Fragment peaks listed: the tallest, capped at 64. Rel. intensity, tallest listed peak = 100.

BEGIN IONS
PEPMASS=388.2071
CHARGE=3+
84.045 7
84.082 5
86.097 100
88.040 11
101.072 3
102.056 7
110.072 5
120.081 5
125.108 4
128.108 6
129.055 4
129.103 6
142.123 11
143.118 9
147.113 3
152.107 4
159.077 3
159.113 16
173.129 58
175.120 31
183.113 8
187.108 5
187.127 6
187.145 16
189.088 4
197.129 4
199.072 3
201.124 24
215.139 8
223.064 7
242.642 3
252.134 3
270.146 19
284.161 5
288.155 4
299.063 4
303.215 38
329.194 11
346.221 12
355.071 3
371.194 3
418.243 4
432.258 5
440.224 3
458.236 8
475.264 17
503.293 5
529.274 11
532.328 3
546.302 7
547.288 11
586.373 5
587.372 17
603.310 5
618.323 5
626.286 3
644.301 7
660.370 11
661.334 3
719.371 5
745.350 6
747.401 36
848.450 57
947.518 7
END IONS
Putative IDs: {"LSSLTDAEK(+43.01)R": "90%"}
Mods: carbamylation on K9
Error: +0.4 ppm
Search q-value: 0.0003
Measured neutral mass: 1161.599 Da
Order taken from the database: L1-S2, L4-T5
Ions assigned: 175.120 = y1 | 346.221 = y2 | 475.264 = y3 | 546.302 = y4 | 661.334 = y5 | 201.124 = b2 | 288.155 = b3 | 329.194 = y2-NH3 | 458.236 = y3-NH3 | 529.274 = y4-NH3 | 644.301 = y5-NH3 | 745.350 = y6-NH3 | 183.113 = b2-H2O | 270.146 = b3-H2O | 173.129 = a2 | 187.145 = int LT-CO | 197.129 = int LT-H2O | 215.139 = int LT | 84.045 = imm(E-H2O) | 86.097 = imm(L/I) | 88.040 = imm(D) | 102.056 = imm(E)

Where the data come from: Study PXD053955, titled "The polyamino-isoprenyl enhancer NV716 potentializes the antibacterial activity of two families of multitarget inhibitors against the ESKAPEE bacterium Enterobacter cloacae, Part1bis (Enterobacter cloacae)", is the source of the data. Species of origin: Enterobacter cloacae. Conditions of this sample: strain: ATCC 23355; material: cell lysate; extract: streptavidin enrichment of click-labelled proteins. Digestion: trypsin. Which instrument? Q Exactive Plus. The software merged each recognised isotope cluster into one peak at charge 1.